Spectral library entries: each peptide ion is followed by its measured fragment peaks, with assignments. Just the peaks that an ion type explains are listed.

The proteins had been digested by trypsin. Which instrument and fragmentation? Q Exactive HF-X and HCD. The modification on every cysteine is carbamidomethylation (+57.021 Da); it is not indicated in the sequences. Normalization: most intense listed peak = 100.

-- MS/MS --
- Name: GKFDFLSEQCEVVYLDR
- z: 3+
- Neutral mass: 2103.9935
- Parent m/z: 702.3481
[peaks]
101.073|10.8 = Imm-Q
102.057|12.1 = Imm-E
120.083|29.7 = Imm-F
133.045|11.2 = Imm-C(cam)
136.078|11.0 = Imm-Y
175.122|30.6 = y(1)
186.126|14.7 = b(2)
199.074|7.1 = internal SE-H2O
201.127|7.1 = internal LS
217.086|9.5 = internal SE
263.106|6.6 = internal FD
290.085|11.5 = internal CE
290.149|12.5 = y(2)
333.195|6.2 = b(3)
345.146|7.8 = internal SEQ
389.155|7.0 = internal CEV
403.236|27.8 = y(3)
410.177|9.4 = internal FDF
448.225|12.2 = b(4)
566.302|91.7 = y(4)
582.288|9.0 = y(9)-H2O^2+
595.296|12.5 = b(5)
665.371|100.0 = y(5)
708.383|24.3 = b(6)
764.441|55.4 = y(6)
795.416|7.7 = b(7)
893.485|35.5 = y(7)
924.458|9.6 = b(8)
1052.524|8.1 = b(9)
1053.517|31.8 = y(8)
1341.589|7.7 = b(11)
Match confidence: 99%

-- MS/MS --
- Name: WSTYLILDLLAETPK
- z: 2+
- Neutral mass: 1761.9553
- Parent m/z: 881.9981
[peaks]
136.077|13.3 = Imm-Y
159.094|72.9 = Imm-W
237.127|13.3 = internal TY-CO
244.169|36.2 = y(2)
256.113|13.0 = b(2)-H2O
265.122|16.1 = internal TY
274.123|21.4 = b(2)
334.144|13.1 = internal STY-H2O
345.218|34.2 = y(3)
352.154|14.4 = internal STY
357.161|62.5 = b(3)-H2O
360.197|15.4 = internal TYL-H2O
375.172|13.1 = b(3)
378.208|16.1 = internal TYL
465.241|22.0 = internal STYL
474.260|28.1 = y(4)
520.225|13.0 = b(4)-H2O
545.300|30.1 = y(5)
651.319|14.4 = b(5)
658.386|18.6 = y(6)
771.473|22.1 = y(7)
886.499|50.3 = y(8)
999.586|100.0 = y(9)
1112.672|89.0 = y(10)
1225.756|48.5 = y(11)
1388.827|22.9 = y(12)
1489.867|17.2 = y(13)
Match confidence: 99%